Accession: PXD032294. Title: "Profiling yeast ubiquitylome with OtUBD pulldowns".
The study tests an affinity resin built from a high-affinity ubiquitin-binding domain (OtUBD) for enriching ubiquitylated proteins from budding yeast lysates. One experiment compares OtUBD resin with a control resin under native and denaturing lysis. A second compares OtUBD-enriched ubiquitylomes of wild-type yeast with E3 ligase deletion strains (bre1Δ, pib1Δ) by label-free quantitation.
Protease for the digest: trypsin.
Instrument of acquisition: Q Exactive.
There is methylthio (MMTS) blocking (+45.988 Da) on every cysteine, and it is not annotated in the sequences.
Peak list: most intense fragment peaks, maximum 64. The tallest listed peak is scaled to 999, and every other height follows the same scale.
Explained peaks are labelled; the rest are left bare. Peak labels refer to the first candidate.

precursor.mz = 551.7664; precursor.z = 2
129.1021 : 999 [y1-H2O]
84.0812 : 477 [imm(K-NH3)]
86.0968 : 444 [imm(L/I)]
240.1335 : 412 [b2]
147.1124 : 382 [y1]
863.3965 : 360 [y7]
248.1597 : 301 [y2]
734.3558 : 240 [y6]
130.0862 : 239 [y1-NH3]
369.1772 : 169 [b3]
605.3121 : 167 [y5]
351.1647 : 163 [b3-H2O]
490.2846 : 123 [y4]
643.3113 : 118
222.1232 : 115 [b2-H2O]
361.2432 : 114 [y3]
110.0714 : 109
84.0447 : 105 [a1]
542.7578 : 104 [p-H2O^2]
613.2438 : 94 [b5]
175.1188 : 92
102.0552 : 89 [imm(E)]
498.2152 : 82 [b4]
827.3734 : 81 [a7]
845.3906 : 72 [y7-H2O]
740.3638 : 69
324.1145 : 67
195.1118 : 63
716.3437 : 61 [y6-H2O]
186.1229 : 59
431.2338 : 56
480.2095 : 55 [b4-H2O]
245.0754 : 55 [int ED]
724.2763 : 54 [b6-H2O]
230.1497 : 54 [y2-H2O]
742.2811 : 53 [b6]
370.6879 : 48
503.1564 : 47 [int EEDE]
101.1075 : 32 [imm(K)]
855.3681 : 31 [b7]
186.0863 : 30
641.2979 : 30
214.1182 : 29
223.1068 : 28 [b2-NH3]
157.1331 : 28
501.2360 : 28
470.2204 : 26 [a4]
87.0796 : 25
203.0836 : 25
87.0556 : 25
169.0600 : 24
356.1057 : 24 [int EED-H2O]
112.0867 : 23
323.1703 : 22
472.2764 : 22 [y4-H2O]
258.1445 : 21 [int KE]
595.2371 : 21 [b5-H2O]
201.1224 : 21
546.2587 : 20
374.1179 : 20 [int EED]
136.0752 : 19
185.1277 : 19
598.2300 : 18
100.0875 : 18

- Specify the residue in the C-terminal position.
  That is lysine (K).

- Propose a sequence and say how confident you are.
  (-17.03)-QKEEDELTK, 0.99

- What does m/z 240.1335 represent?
  The peak at m/z 240.1335 comes from b2, that is, the first 2 residues (QK), charge 1+.

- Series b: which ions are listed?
  b2, b3, b4, b5, b6 and b7.